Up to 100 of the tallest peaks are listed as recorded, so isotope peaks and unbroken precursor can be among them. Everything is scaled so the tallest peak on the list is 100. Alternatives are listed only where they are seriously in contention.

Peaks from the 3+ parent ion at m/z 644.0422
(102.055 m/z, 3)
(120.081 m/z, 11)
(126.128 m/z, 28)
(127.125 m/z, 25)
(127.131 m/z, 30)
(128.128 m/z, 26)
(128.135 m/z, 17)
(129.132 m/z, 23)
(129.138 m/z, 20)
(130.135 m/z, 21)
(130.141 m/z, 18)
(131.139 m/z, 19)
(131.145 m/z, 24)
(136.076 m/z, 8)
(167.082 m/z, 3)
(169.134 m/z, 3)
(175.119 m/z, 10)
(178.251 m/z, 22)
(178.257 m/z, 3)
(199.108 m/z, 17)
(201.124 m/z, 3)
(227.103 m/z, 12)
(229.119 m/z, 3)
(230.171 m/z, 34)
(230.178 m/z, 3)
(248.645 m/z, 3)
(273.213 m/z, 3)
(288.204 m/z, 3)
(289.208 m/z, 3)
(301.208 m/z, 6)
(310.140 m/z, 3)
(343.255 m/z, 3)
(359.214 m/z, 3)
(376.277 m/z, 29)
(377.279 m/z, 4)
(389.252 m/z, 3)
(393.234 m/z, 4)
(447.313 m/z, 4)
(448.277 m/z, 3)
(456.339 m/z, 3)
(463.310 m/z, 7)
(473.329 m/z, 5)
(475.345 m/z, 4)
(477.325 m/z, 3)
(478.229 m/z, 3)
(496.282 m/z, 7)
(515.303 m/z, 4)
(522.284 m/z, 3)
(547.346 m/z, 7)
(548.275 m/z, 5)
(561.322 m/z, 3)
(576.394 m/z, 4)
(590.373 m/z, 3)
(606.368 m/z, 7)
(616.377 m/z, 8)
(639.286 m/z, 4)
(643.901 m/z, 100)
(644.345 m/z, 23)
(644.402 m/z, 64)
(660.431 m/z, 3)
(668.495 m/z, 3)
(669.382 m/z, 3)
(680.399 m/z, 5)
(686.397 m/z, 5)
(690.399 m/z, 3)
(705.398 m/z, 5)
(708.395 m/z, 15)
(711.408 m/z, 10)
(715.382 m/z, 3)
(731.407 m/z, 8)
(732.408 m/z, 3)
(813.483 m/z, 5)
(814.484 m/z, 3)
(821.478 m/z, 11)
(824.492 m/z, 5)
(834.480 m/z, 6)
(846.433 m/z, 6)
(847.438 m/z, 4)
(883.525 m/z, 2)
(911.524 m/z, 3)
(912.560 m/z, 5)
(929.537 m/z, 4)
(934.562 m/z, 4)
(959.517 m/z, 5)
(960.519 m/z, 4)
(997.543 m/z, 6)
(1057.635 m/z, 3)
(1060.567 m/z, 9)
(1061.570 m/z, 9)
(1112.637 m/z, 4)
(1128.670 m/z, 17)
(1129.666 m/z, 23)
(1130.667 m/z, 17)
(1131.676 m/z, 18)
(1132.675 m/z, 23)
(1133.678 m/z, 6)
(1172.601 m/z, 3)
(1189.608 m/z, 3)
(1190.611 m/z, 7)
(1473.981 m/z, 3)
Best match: [TMT6plex]-AFVLH[Oxidation]LGELDDVK[TMT6plex] (confidence 40%)
Interpreted peaks: 102.055 is immonium E, 120.081 is immonium F, 126.128 is reporter ion, 127.125 is reporter ion, 127.131 is reporter ion, 128.128 is reporter ion, 128.135 is reporter ion, 129.132 is reporter ion, 129.138 is reporter ion, 130.135 is reporter ion, 130.141 is reporter ion, 131.139 is reporter ion, 131.145 is reporter ion, 230.171 is whole tag, 273.213 is a1, 301.208 is b1, 376.277 is y1, 377.279 is y1 13C, 448.277 is b2, 475.345 is y2, 547.346 is b3, 590.373 is y3, 660.431 is b4, 705.398 is y4, 813.483 is b5, 814.484 is b5 13C, 1112.637 is b8

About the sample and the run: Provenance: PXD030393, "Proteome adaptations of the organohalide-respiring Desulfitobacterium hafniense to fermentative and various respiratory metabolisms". Species sampled: Desulfitobacterium hafniense DCB-2. Sample conditions: strain: DCB-2; material: cells; extract: OFF-Gel peptide fraction; fraction: 01. Proteins were proteolysed with trypsin. Precursors were fragmented using HCD; instrument: Orbitrap Fusion Lumos.